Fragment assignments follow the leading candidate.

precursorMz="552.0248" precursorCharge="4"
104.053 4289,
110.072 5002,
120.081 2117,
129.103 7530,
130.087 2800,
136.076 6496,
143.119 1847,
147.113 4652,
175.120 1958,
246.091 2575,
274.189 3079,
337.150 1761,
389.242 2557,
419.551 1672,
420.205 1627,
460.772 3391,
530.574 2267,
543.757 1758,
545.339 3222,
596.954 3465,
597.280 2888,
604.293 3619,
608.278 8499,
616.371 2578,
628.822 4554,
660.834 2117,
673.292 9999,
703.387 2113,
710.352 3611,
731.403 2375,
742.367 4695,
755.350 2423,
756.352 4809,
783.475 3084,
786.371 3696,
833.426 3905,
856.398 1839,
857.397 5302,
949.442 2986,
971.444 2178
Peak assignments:
147.113: y1 +K
389.242: y3 +LE
545.339: y5 +GV
616.371: y6 +A
731.403: y7 +D
628.822: y11^2+
419.551: y11^3+
710.352: y12^2+ +Y
673.292: b6
337.150: b6^2+
786.371: b7 +L
949.442: b8 +Y
543.757: b9^2+ +H
608.278: b10^2+ +E
530.574: b13^3+ +MKD
129.103: y1-18
130.087: y1-17
104.053: imm. M
110.072: imm. H
136.076: imm. Y
Leading candidate: TREGNDLYHEMKDAGVLEK
Estimated confidence: 99%
Modified residues: none; Precursor mass error: +7.7 ppm; Share of listed intensity explained: 58%; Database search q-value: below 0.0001; Taxon: Nitratidesulfovibrio vulgaris; Measured neutral mass: 2204.070 Da

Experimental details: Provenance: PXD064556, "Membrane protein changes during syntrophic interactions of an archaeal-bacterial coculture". Species listed for the study: Nitratidesulfovibrio vulgaris str. Hildenborough and Methanococcus maripaludis S2. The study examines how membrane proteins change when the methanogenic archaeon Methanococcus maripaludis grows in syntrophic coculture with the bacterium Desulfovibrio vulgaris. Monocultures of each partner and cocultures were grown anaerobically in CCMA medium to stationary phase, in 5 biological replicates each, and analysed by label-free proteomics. Experimental condition: material: whole cells; medium: CCMA medium, anaerobic, 37 °C; time: stationary phase. Cleaved with trypsin. Fragment spectra were generated by HCD and measured on Orbitrap Exploris 480.